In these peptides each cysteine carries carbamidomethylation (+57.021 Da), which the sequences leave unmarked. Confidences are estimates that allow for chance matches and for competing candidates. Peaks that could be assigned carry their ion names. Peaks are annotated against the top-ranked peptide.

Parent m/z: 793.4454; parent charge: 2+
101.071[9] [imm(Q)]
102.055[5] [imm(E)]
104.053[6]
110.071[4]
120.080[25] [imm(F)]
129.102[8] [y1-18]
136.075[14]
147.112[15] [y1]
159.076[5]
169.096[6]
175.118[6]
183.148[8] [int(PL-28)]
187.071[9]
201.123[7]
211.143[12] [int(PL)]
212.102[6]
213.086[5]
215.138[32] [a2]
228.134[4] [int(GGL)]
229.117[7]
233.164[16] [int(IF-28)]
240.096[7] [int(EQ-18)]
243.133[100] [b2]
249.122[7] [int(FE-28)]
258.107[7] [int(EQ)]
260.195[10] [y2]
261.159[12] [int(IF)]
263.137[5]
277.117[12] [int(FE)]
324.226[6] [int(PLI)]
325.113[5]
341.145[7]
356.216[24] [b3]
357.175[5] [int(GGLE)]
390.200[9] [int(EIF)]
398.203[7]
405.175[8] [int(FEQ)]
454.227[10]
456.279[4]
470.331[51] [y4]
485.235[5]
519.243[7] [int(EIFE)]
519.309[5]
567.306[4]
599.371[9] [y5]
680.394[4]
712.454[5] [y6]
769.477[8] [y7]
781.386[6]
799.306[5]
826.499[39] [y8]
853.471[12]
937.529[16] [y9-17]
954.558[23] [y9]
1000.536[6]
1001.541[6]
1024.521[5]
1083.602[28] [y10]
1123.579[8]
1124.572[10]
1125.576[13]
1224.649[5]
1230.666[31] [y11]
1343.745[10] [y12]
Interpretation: IEIFEQGGLEPLIK - 0.99
Mods: none | Molecular formula: C74H120N16O22 | Cleavages seen: 11 of 13 | Protein: Armadillo repeat-containing protein 3-like (LOC116299264, A0A6P8I5D1) | Residues: 144-157 | Neutral mass: 1584.876 Da

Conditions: Derived from Actinia fragacea. Recorded for this sample: extract: SDT buffer protein extract, trypsin digest. Enzyme: trypsin. Run on Q Exactive HF.